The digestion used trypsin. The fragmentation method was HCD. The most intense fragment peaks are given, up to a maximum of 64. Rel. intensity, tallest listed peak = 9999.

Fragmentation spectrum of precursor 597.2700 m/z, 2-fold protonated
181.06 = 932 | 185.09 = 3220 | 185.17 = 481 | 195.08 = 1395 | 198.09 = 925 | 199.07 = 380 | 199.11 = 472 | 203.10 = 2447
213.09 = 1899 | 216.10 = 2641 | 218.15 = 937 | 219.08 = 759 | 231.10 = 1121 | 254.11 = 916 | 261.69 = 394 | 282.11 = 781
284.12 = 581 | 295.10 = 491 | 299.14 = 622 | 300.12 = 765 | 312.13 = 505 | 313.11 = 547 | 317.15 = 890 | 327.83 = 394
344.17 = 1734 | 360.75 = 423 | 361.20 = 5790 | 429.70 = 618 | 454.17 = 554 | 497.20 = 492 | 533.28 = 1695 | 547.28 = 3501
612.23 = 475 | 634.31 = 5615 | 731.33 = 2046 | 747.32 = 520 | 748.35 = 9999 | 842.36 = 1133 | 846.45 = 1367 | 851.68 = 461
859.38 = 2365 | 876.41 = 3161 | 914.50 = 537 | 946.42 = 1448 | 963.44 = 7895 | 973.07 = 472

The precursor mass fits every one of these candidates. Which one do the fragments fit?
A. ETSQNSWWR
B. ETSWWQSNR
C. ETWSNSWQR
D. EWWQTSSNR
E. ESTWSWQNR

Answer: A (ETSQNSWWR). Ion matches (b and y): 7 for A, 3 for B, 2 for C, 1 for D and 1 for E.

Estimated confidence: very high
Marked peaks:
mz,ion
198.09,internal SQ-H2O
203.10,a2
213.09,b2-H2O
216.10,internal SQ
231.10,b2
299.14,internal TSQ-H2O
300.12,b3-H2O
317.15,internal TSQ
344.17,y2-NH3
361.20,y2
429.70,y6-H2O^2+
547.28,y3
634.31,y4
731.33,y5-NH3
748.35,y5
859.38,y6-NH3
876.41,y6
946.42,y7-NH3
963.44,y7